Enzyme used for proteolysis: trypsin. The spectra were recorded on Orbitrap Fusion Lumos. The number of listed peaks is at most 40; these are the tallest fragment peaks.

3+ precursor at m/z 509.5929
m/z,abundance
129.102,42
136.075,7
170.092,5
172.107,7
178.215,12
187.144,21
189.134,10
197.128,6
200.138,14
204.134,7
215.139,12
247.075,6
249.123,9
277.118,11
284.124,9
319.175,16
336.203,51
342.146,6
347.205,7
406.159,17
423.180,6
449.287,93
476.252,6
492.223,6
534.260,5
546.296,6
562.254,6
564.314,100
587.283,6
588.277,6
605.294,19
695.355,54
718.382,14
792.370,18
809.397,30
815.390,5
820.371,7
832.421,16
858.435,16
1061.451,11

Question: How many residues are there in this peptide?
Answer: 12 residues.

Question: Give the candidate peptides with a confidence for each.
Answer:
1) AKFEELNMDLFR[+14.0157], probability 90%

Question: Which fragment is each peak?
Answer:
y1+	189.13
y2+	336.20
y3+	449.29
y4+	564.31
y5+	695.36
y6+	809.40
b2+	200.14
b3+	347.21
b4+	476.25
b5+	605.29
b6+	718.38
b7+	832.42
y1-NH3+	172.11
y2-NH3+	319.18
y6-NH3+	792.37
b5-H2O+	587.28
b7-NH3+	815.39
internal MD	247.08
internal FE-CO	249.12
internal FE	277.12
internal FEE	406.16